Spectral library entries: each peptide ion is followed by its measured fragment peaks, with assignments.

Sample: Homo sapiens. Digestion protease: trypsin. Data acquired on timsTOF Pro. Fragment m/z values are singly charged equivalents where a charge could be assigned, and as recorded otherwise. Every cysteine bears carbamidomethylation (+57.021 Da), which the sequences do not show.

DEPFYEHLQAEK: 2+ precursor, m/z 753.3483
299.170 4
300.155 5
310.065 4
347.190 6 y3
413.204 7
434.175 3
441.160 3
443.191 3
475.246 9 y4
493.766 4
509.255 9 y8++
510.240 7
514.251 6
528.246 4
541.235 4
545.216 5
574.241 5
586.297 5
587.248 4
588.334 9 y5
595.290 4
616.282 4
622.314 5 y10-H2O++
623.308 6
632.822 24
635.313 4
655.171 4
674.272 3
687.337 4
688.305 4
697.849 4
701.820 5
723.324 4
725.400 13 y6
735.345 4
755.696 6
776.920 4
781.305 5 b6
788.395 5
813.443 5
836.370 4
852.348 4
889.435 5
895.422 4
908.413 4
985.424 5
993.451 34
1017.494 16 y8
1028.548 4
1093.458 4
1100.487 15
1114.527 6
1164.571 9 y9
1202.507 4
1202.546 4
1214.562 4
1261.619 100 y10
1392.654 13
1408.607 13
1488.674 9
1505.691 81 precursor
1506.588 10
1508.652 9
1963.911 6
How sure: secure

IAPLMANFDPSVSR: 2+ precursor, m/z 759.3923
228.168 6
298.584 5
342.177 5
395.262 5 b4
406.208 9
413.230 3
463.218 4
491.200 4
511.213 3
526.299 4 b5
528.282 8 y5-NH3
534.262 6
545.304 55 y5
568.326 4
580.270 5
582.259 5
585.284 5
590.330 7
595.367 3
601.833 4
626.722 4
643.311 4 y6-NH3
651.969 4
660.334 32 y6
672.857 3
702.864 4 y13++
703.856 4
704.360 10
719.390 4
742.384 4
742.421 4
791.345 4
807.399 13 y7
809.456 4
836.409 10
849.445 3
868.418 4
885.854 4
903.523 4
908.526 8
921.446 24 y8
925.429 7
933.468 3
957.532 3
983.506 16
992.488 19 y9
1016.466 4
1031.577 3
1032.525 3
1033.540 6
1064.643 5
1067.513 7
1118.599 6
1123.523 19 y10
1125.516 8
1141.519 11
1145.528 5
1203.672 4
1333.657 100 y12
1346.667 11
1520.753 31
1522.790 4
1677.972 7
1898.149 3
How sure: secure

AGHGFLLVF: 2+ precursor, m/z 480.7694
252.108 1 GHG internal
265.153 3 y2
266.120 2 b3
295.141 1
306.193 1
323.143 7 b4
336.144 1
341.171 1
342.156 5 HGF internal
344.194 1
351.212 1
371.181 2
391.208 4
399.175 2 GHGF internal
431.263 4 GFLL internal
442.220 10 a5
445.796 1
446.186 1
455.240 2 HGFL internal
470.214 28 b5
474.263 2
484.264 1
492.295 2
504.288 2
510.283 4
512.260 2
513.265 2
538.278 9
549.314 2
555.302 22 a6
565.288 7 b6-H2O
568.324 3
569.279 2
580.322 1
583.299 100 b6
616.368 1
625.346 6
636.326 1
637.344 2
651.365 5
667.376 4
668.387 17 a7
678.375 11 b7-H2O
682.370 6
685.431 3
686.421 3
687.405 4
696.384 93 b7
767.457 7 a8
777.442 2 b8-H2O
795.449 17 b8
853.485 3
How sure: secure